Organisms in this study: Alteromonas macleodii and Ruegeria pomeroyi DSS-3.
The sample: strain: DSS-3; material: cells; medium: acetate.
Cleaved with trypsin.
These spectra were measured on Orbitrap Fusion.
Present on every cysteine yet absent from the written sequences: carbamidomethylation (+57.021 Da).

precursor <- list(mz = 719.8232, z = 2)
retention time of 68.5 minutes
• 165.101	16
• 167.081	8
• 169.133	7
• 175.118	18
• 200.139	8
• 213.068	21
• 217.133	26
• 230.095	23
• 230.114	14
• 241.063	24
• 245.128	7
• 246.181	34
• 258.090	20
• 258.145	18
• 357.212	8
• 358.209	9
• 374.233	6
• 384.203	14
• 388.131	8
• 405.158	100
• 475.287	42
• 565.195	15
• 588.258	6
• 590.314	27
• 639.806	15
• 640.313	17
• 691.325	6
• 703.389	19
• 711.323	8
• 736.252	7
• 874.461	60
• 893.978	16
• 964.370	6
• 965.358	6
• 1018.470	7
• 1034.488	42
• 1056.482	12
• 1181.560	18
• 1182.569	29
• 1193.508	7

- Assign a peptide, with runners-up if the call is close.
  #1 CPFCGNIDTQVK, probability 0.99

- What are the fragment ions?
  {"b3": 405.158, "y8": 874.461, "y4": 475.287, "y9": 1034.488, "y2": 246.181, "y5": 590.314, "int PF-CO": 217.133, "a2": 230.095, "b2": 258.090, "y6": 703.389, "y10": 1181.560, "y11²⁺ isotope": 640.313, "b4": 565.195, "y11²⁺": 639.806, "int TQ": 230.114, "y3-NH3": 357.212, "int PF": 245.128, "b6": 736.252, "b8": 964.370, "y3": 374.233}

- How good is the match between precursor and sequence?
  Error in ppm: -4.3 (calculated m/z 719.8263).

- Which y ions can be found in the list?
  y2, y3, y4, y5, y6, y8, y9, y10 and y11.

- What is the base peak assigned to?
  The ion observed at m/z 405.158 is b3. It represents the first 3 residues (CPF), charge 1+.

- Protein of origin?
  Transcriptional repressor NrdR (nrdR, Q5LSL4, Ruegeria pomeroyi), residues 3 to 14.